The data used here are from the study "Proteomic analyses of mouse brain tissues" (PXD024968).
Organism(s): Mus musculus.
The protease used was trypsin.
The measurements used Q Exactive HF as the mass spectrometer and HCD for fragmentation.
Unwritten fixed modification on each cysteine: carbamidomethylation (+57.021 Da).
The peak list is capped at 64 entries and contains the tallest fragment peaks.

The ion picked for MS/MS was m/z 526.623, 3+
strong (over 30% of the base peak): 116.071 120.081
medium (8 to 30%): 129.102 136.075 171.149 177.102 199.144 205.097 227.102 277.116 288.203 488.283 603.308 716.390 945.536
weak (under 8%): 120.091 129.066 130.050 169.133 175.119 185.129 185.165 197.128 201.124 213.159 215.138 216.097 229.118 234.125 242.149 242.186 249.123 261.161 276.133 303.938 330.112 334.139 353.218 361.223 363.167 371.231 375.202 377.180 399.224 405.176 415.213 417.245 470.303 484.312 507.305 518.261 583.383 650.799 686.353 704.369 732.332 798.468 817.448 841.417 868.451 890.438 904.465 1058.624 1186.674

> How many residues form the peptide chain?
14 amino acid residues.

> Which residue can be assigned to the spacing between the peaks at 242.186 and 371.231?
The spacing comes out at 129.045. That corresponds to glutamate (E), residue mass 129.043.

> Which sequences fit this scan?
1. LKEIVTNFLAGFEP: secure

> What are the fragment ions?
116.071 -> y1 | 120.081 -> imm(F) | 129.066 -> AG internal | 177.102 -> GF-CO internal | 185.129 -> LA internal | 185.165 -> IV-CO internal | 201.124 -> VT internal | 205.097 -> GF internal | 213.159 -> IV internal | 216.097 -> TN internal | 227.102 -> y2-H2O | 242.149 -> LAG internal | 242.186 -> b2 | 249.123 -> FE-CO internal | 261.161 -> FL internal | 276.133 -> AGF internal | 277.116 -> FE internal | 334.139 -> GFE internal | 353.218 -> b3-H2O | 363.167 -> TNF internal | 371.231 -> b3 | 375.202 -> NFL internal | 405.176 -> AGFE internal | 484.312 -> b4 | 583.383 -> b5 | 798.468 -> b7 | 945.536 -> b8 | 1058.624 -> b9 | 1186.674 -> b11
Probably mixed in: VVESMQSTLDAEIR, 3+, precursor 526.60. Ions: 175.119 -> y1 | 199.144 -> b2 | 288.203 -> y2 | 417.245 -> y3 | 488.283 -> y4 | 603.308 -> y5 | 716.390 -> y6